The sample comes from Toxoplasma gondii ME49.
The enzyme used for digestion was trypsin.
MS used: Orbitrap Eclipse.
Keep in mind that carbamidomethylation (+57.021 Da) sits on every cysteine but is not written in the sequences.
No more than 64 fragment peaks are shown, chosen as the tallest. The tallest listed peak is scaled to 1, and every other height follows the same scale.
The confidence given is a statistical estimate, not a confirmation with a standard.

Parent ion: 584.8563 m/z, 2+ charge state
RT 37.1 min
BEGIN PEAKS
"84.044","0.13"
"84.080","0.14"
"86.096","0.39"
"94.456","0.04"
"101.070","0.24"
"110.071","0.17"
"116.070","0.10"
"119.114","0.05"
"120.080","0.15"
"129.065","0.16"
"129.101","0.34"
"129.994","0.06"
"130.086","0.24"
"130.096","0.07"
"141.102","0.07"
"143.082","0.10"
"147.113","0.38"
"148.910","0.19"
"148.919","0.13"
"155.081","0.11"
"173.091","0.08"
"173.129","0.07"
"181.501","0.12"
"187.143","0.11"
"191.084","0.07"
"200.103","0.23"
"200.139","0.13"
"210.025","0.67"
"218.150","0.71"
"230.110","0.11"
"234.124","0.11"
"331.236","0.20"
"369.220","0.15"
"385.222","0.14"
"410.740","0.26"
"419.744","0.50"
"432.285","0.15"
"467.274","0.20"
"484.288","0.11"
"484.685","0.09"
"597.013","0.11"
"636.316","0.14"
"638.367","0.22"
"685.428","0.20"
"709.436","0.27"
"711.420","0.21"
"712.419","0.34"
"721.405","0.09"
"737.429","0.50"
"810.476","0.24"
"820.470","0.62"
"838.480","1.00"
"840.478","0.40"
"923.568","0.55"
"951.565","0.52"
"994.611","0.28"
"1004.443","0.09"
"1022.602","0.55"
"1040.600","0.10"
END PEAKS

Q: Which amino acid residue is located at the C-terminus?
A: It is lysine (K).

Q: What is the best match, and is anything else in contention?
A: LRDVPGVTIAK [confident, 99%]

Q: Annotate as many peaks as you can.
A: b(8) = 838.480; y(2) = 218.150; b(8)-H2O = 820.470; b(10) = 1022.602; a(9) = 923.568; b(9) = 951.565; b(8)++ = 419.744; b(7) = 737.429; imm(L/I) = 86.096; y(1) = 147.113; y(1)-H2O = 129.101; a(10) = 994.611; a(7) = 709.436; b(8)-H2O++ = 410.740; y(1)-NH3 = 130.086; b(6) = 638.367; y(7) = 685.428; b(9)-H2O++ = 467.274; y(3) = 331.236; y(4) = 432.285; b(7)++ = 369.220; b(3) = 385.222; imm(K-NH3) = 84.080; y(2)-H2O = 200.139; b(4) = 484.288; PG internal = 155.081

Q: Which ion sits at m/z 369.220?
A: m/z 369.220 is b(7)++: the first 7 residues (LRDVPGV), charge 2+.